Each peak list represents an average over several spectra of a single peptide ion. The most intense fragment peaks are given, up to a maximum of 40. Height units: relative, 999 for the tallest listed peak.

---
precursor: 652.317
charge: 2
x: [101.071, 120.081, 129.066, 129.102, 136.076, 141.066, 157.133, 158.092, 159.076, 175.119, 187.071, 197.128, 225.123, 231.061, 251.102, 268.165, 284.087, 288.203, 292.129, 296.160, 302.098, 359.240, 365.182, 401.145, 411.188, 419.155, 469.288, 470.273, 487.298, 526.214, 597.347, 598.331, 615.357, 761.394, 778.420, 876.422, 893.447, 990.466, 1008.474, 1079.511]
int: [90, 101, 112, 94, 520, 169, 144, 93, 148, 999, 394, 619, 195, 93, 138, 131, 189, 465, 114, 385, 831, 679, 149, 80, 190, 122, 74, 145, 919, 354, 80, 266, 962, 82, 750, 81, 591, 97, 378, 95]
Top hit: Q[-17.0265]IADDYQQALR, 99%
Molecular formula: C56H86N16O20 | Calculated monoisotopic mass: 1302.6204 Da | Explained intensity: 89% | Protein match: 6-phosphogluconate dehydrogenase, decarboxylating (gnd, P00350) | Location: 395-405
Ion assignments:
101.071,imm Q
136.076,imm Y
158.092,y1-NH3
159.076,internal-AD-CO
175.119,y1
187.071,internal-AD
197.128,a2
225.123,b2
231.061,internal-DD
268.165,a3
288.203,y2
292.129,internal-YQ
296.160,b3
302.098,internal-ADD
359.240,y3
411.188,b4
469.288,y4-H2O
470.273,y4-NH3
487.298,y4
526.214,b5
598.331,y5-NH3
615.357,y5
761.394,y6-NH3
778.420,y6
876.422,y7-NH3
893.447,y7
990.466,y8-H2O
1008.474,y8
1079.511,y9

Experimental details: The sample was sourced from Escherichia coli. Fragmentation was carried out by HCD.